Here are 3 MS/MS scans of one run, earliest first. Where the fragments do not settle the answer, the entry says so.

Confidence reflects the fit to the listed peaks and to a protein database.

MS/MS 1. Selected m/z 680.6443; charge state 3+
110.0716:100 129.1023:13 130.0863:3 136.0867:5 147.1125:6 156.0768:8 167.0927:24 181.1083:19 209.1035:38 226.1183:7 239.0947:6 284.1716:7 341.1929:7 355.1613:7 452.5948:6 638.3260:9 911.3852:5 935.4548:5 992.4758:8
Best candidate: HATKDDNEHPQEPAEH(+57.02)K (0.30); HATKDDNEHPQEPAE(+57.02)HK (0.10)
Measured neutral mass: 2038.911 Da
Ions assigned (best match): 110.07 [H immonium]; 209.10 [b2]; 181.11 [a2]; 129.10 [y1-H2O]; 638.33 [y5]; 992.48 [y8]; 226.12 [internal PQ]; 355.16 [internal PQE]; 341.19 [y2]; 147.11 [y1]; 911.39 [b8]; 130.09 [y1-NH3]

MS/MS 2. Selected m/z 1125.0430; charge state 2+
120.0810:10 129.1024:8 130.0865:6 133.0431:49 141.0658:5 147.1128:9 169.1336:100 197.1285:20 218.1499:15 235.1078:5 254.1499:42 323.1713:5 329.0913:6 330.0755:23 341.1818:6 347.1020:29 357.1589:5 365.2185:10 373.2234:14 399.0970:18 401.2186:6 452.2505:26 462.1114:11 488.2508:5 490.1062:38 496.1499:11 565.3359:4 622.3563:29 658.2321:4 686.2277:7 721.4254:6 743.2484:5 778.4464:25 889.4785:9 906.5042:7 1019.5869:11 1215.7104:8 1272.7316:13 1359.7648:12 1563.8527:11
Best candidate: C(+39.99)DAC(+57.02)PVGFSGPVLQGVGISFAK (0.70)
Measured neutral mass: 2248.071 Da
Ions assigned: 169.13 [internal PV-CO]; 133.04 [C(cam) immonium]; 254.15 [internal PVG]; 490.11 [b4]; 347.10 [internal DAC(+57.02)]; 622.36 [y6]; 452.25 [y4]; 778.45 [y8]; 330.08 [b3]; 197.13 [internal PV]; 218.15 [y2]; 1272.73 [y13]; 1359.76 [y14]; 462.11 [a4]; 1019.59 [y10]; 1563.85 [y16]; 120.08 [F immonium]; 365.22 [y3]; 147.11 [y1]; 889.48 [y9-NH3]; 129.10 [y1-H2O]; 1215.71 [y12]; 686.23 [b6]; 906.50 [y9]; 721.43 [y7]; 401.22 [internal PVGF]; 130.09 [y1-NH3]; 341.18 [internal SGPV]; 488.25 [internal PVGFS]; 357.16 [internal C(+57.02)PV]; 743.25 [b7]; 235.11 [internal FS]; 565.34 [y5]; 658.23 [a6]

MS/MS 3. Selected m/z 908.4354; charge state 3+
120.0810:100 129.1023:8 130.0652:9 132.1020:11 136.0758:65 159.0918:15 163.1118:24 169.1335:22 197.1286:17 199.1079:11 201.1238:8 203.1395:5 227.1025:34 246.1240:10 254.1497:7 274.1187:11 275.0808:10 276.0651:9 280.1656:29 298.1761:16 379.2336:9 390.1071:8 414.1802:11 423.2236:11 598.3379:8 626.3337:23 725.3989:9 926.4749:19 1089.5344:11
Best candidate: VPVGC(+57.02)LVSNYFPEPVTVSWNC(+57.02)DAL (0.90)
Modifications: carbamidomethylation on C5 and carbamidomethylation on C21; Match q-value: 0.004; Protein's organism: Equus caballus; Measured neutral mass: 2722.284 Da; Peptide ends: one end was not made by the enzyme
Ions assigned: 120.08 [F immonium]; 136.08 [Y immonium]; 227.10 [internal PE]; 280.17 [internal PVT-H2O]; 626.33 [b6]; 169.13 [a2]; 926.47 [b9]; 197.13 [b2]; 298.18 [internal PVT]; 159.09 [W immonium]; 274.12 [internal SW]; 1089.53 [b10]; 423.22 [internal PEPV]; 132.10 [y1]; 199.11 [internal PE-CO]; 414.18 [internal PVGC(+57.02)]; 275.08 [internal NC(+57.02)]; 246.12 [internal SW-CO]; 725.40 [b7]; 276.07 [internal C(+57.02)D]; 201.12 [internal VT]; 390.11 [internal NC(+57.02)D]; 598.34 [a6]; 254.15 [internal PVG]; 203.14 [y2]

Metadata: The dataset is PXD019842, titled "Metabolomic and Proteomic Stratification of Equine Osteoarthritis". The material is from Equus caballus. Synovial fluid from horses with varying osteoarthritis severity was analysed by label-free proteomics, both native and after ProteoMiner depletion. The study aims to find protein markers that stratify osteoarthritis severity. Digestion protease: trypsin. MS instrument: Q Exactive.